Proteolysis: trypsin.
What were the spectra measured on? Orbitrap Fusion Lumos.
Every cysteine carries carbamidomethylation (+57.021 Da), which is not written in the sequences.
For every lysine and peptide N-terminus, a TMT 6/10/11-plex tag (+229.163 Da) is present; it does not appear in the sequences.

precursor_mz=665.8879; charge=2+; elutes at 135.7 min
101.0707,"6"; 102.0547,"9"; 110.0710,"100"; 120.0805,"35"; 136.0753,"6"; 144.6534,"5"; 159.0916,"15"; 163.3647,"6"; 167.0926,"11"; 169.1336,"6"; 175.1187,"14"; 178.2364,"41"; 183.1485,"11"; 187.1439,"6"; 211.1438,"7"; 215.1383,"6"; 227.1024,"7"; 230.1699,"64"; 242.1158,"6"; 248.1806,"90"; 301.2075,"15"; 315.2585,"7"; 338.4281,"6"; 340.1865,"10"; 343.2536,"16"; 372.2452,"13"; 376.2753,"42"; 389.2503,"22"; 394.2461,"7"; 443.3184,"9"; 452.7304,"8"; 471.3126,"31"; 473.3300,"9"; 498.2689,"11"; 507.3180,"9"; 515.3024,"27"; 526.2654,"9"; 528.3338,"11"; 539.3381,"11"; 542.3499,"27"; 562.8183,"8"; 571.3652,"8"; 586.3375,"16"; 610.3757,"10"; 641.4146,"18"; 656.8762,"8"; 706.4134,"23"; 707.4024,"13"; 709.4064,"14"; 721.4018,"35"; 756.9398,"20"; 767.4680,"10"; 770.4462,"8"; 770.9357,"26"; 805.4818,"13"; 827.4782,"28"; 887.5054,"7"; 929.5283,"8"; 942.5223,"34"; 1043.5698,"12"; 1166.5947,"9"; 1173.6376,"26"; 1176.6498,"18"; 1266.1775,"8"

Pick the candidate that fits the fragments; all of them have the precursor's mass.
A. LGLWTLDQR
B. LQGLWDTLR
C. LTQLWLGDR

B, LQGLWDTLR. Series b and y, matched ions: 2 for A, 8 for B and 2 for C.

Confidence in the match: 99%
Peaks accounted for:
- immonium Q, 101.0707
- immonium W, 159.0916
- y_1, 175.1187
- intact tag, 230.1699
- a_1, 315.2585
- b_1, 343.2536
- y_3, 389.2503
- a_2, 443.3184
- b_2, 471.3126
- b_3, 528.3338
- b_4, 641.4146
- prec-H2O 2+, 656.8762
- b_6, 942.5223
- b_7, 1043.5698